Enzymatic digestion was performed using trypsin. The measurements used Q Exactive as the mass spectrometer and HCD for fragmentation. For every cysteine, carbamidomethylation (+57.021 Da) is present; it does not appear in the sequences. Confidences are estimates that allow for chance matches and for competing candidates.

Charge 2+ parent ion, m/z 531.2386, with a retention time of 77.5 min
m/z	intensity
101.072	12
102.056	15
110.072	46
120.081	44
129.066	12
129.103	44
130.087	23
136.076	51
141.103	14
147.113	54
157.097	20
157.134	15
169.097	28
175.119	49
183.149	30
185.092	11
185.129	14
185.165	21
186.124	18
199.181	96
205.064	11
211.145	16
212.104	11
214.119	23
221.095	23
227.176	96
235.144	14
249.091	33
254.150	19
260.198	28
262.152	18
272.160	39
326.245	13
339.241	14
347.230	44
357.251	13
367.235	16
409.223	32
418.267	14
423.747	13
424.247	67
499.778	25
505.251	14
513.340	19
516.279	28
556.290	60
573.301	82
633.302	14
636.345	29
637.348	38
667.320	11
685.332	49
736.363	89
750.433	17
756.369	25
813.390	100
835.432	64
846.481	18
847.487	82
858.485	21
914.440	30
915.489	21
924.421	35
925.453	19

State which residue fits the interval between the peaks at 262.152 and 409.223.
A residue mass of 147.068, that of phenylalanine (F), matches the observed gap of 147.071.

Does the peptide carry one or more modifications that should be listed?
Yes: oxidation on M1.

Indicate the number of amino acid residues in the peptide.
The peptide is 9 residues long.

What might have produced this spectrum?
1. M[Oxidation]TGAEFFSR (very strong, 99%)

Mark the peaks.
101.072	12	?
102.056	15	Imm-E
110.072	46	?
120.081	44	Imm-F
129.066	12	?
129.103	44	?
130.087	23	?
136.076	51	?
141.103	14	?
147.113	54	?
157.097	20	?
157.134	15	?
169.097	28	?
175.119	49	y1+
183.149	30	?
185.092	11	b2-CH4SO+
185.129	14	?
185.165	21	?
186.124	18	?
199.181	96	?
205.064	11	?
211.145	16	?
212.104	11	?
214.119	23	?
221.095	23	a2+
227.176	96	?
235.144	14	?
249.091	33	b2+
254.150	19	?
260.198	28	?
262.152	18	y2+
272.160	39	?
326.245	13	?
339.241	14	?
347.230	44	?
357.251	13	?
367.235	16	?
409.223	32	y3+
418.267	14	?
423.747	13	?
424.247	67	?
499.778	25	?
505.251	14	?
513.340	19	?
516.279	28	?
556.290	60	y4+
573.301	82	?
633.302	14	?
636.345	29	?
637.348	38	?
667.320	11	y5-H2O+
685.332	49	y5+
736.363	89	?
750.433	17	?
756.369	25	y6+
813.390	100	y7+
835.432	64	?
846.481	18	?
847.487	82	?
858.485	21	?
914.440	30	y8+
915.489	21	?
924.421	35	?
925.453	19	?